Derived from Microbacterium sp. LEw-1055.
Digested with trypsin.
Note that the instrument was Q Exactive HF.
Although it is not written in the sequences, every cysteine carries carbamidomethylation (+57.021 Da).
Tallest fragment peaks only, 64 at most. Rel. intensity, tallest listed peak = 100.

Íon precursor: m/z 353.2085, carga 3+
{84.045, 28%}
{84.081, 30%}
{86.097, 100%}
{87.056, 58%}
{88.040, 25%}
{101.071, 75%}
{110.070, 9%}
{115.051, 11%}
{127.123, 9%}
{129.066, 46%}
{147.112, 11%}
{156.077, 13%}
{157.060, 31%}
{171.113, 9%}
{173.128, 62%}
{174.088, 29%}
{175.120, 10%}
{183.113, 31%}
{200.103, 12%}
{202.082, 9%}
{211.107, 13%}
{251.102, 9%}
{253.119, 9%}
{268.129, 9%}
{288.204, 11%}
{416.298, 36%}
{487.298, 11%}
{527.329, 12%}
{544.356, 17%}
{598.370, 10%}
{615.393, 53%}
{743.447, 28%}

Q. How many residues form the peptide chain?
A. 10 residues in total.

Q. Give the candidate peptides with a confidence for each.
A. NSLGAAQLRK, confident

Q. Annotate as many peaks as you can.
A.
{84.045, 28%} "Imm-Q-17"
{84.081, 30%} "Imm-K-17"
{86.097, 100%} "Imm-L/I"
{87.056, 58%} "a1"
{88.040, 25%} "?"
{101.071, 75%} "Imm-Q"
{110.070, 9%} "?"
{115.051, 11%} "?"
{127.123, 9%} "?"
{129.066, 46%} "internal-GA"
{147.112, 11%} "y1"
{156.077, 13%} "?"
{157.060, 31%} "?"
{171.113, 9%} "internal-LG"
{173.128, 62%} "?"
{174.088, 29%} "a2"
{175.120, 10%} "?"
{183.113, 31%} "?"
{200.103, 12%} "internal-AQ"
{202.082, 9%} "b2"
{211.107, 13%} "?"
{251.102, 9%} "?"
{253.119, 9%} "?"
{268.129, 9%} "?"
{288.204, 11%} "?"
{416.298, 36%} "y3"
{487.298, 11%} "?"
{527.329, 12%} "y4-17"
{544.356, 17%} "y4"
{598.370, 10%} "y5-17"
{615.393, 53%} "y5"
{743.447, 28%} "y7"